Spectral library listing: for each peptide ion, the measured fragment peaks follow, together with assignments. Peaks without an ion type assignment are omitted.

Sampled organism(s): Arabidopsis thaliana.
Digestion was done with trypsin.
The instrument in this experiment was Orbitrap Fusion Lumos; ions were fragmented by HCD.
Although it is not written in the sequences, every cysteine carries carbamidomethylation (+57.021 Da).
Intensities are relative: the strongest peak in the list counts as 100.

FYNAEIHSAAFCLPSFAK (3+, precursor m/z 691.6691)
(186.088,16.3) int(NA)
(200.139,7.3) y2-H2O
(218.150,10.0) y2
(225.098,5.3) int(HS)
(251.151,6.0) int(IH)
(278.115,6.9) int(YN)
(283.145,100.0) a2
(311.140,17.5) b2
(314.149,4.7) int(PSF-H2O)
(315.131,17.0) int(NAE)
(332.161,5.4) int(PSF)
(365.219,9.4) y3
(403.199,7.6) y7-NH3^2+
(425.183,6.2) b3
(428.215,4.1) int(NAEI)
(452.251,5.9) y4
(531.290,4.9) y5-H2O
(549.304,67.4) y5
(659.325,10.1) y12-H2O^2+
(662.386,14.0) y6
(668.330,25.8) y12^2+
(789.391,6.0) y14^2+
(822.418,18.1) y7
(824.913,8.7) y15^2+
(825.413,10.6) y15^2+ 13C
(872.929,6.8) y16-H2O^2+
(873.427,11.6) y16-NH3^2+
(881.933,33.6) y16^2+
(963.464,14.7) y17^2+
(969.486,17.1) y8
(1040.521,17.9) y9
(1104.511,8.2) b10
(1111.568,15.8) y10
(1198.590,39.5) y11
(1335.648,22.6) y12
(1448.733,4.3) y13
Confidence in the match: 99%